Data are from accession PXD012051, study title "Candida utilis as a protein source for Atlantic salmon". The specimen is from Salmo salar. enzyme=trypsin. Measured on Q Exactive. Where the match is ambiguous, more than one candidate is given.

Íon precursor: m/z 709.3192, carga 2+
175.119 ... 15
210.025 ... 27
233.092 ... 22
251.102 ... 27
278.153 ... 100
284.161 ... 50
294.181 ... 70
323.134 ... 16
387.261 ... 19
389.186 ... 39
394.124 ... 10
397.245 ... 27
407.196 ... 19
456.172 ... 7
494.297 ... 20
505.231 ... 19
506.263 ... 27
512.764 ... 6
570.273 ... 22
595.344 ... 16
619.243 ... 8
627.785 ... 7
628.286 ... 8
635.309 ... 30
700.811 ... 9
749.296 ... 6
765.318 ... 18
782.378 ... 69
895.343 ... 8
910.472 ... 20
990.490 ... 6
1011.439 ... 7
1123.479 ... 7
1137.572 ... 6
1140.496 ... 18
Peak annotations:
| m/z | ion |
|---|---|
| 278.15 | y2 +MK |
| 407.20 | y3 +E |
| 506.26 | y4 +V |
| 635.31 | y5 +E |
| 782.38 | y6 +F |
| 910.47 | y7 +K |
| 512.76 | y8^2 +N |
| 570.27 | y9^2 +D |
| 627.79 | y10^2 +D |
| 394.12 | b3 +YDD |
| 1011.44 | b8 |
| 1140.50 | b9 +E |
| 389.19 | y3-H2O |
| 619.24 | b5-NH3 |
| 765.32 | b6-H2O |
| 895.34 | b7-NH3 |
| 251.10 | a2 |
| 700.81 | p-NH3^2 |
| 505.23 | FEVE internal |
| 628.29 | y10^2 isotope |
Assignment: YDDNKFEVEMK
Est. probability: 0.99
Competing matches: none found
Mods: none
Calculated monoisotopic mass: 1416.6231 Da
Backbone bonds with an ion: 9 of 10
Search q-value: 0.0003
Protein match: Apolipoprotein B-100 (apoba, A0A1S3SQ44)
Residues: 1150-1160
Measured neutral mass: 1416.624 Da